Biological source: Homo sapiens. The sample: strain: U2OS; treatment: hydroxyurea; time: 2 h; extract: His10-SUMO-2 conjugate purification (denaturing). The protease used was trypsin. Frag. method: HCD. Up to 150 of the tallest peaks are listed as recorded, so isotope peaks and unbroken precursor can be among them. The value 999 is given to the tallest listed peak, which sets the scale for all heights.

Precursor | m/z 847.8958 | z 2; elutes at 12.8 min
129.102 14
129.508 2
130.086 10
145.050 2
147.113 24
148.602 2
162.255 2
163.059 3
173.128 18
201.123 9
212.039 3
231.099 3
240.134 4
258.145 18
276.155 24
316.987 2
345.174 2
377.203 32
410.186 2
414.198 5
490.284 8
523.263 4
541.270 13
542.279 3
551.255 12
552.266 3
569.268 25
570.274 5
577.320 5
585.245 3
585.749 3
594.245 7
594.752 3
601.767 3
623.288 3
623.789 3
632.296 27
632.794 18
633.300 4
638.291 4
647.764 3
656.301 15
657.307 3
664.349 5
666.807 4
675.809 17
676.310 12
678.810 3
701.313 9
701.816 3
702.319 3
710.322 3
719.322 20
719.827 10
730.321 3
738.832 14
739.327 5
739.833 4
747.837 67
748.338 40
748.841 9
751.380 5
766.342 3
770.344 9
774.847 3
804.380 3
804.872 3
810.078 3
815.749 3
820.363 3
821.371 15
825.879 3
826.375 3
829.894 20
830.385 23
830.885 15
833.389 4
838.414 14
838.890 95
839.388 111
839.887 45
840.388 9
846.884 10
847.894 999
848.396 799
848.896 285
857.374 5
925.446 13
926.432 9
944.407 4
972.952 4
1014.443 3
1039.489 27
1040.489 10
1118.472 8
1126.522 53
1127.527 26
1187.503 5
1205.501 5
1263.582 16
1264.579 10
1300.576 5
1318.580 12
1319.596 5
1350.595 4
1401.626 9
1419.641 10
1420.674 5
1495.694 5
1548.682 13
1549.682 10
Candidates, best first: {"SLGSSHSNSSSSSLTEK": 0.99}
Modified residues: none | Chemical formula: C66H111N21O31 | Calculated mass: 1693.7755 Da | From protein: Protein FAM76B (FAM76B, Q5HYJ3) | Protein positions: 148-164 | Species: Homo sapiens
What each peak is: 129.10 = y1-H2O, 130.09 = y1-NH3, 147.11 = y1, 173.13 = a2, 201.12 = b2, 231.10 = int TE, 240.13 = b3-H2O, 258.15 = b3, 276.16 = y2, 345.17 = b4, 377.20 = y3, 414.20 = b5-H2O, 490.28 = y4, 541.27 = a6, 551.26 = b6-H2O, 569.27 = b6, 570.27 = b6 M+1, 577.32 = y5, 594.25 = b13-H2O^2+, 594.75 = b13-H2O^2+ M+1, 623.29 = y12-H2O^2+, 623.79 = y12-H2O^2+ M+1, 632.30 = y12^2+, 632.79 = y12^2+ M+1, 633.30 = y12^2+ M+2, 638.29 = b7-H2O, 656.30 = b7, 657.31 = b7 M+1, 664.35 = y6, 666.81 = y13-H2O^2+, 675.81 = y13^2+, 676.31 = y13^2+ M+1, 701.31 = b15-H2O^2+, 701.82 = b15-H2O^2+ M+1, 702.32 = b15-H2O^2+ M+2, 710.32 = b15^2+, 719.32 = y14^2+, 719.83 = y14^2+ M+1, 738.83 = y15-H2O^2+, 739.33 = y15-H2O^2+ M+1, 739.83 = y15-H2O^2+ M+2, 747.84 = y15^2+, 748.34 = y15^2+ M+1, 748.84 = y15^2+ M+2, 751.38 = y7, 770.34 = b8, 774.85 = b16^2+, 804.38 = y16^2+, 838.41 = y8, 838.89 = precursor-H2O^2+, 839.39 = precursor-NH3^2+, 839.89 = precursor-NH3^2+ M+1, 840.39 = precursor-NH3^2+ M+2, 847.89 = precursor^2+, 848.40 = precursor^2+ M+1, 848.90 = precursor^2+ M+2, 857.37 = b9, 925.45 = y9, 944.41 = b10, 1039.49 = y10, 1040.49 = y10 M+1, 1118.47 = b12, 1126.52 = y11, 1127.53 = y11 M+1, 1187.50 = b13-H2O, 1205.50 = b13, 1263.58 = y12, 1264.58 = y12 M+1, 1300.58 = b14-H2O, 1318.58 = b14, 1350.60 = y13, 1401.63 = b15-H2O, 1419.64 = b15, 1548.68 = b16, 1549.68 = b16 M+1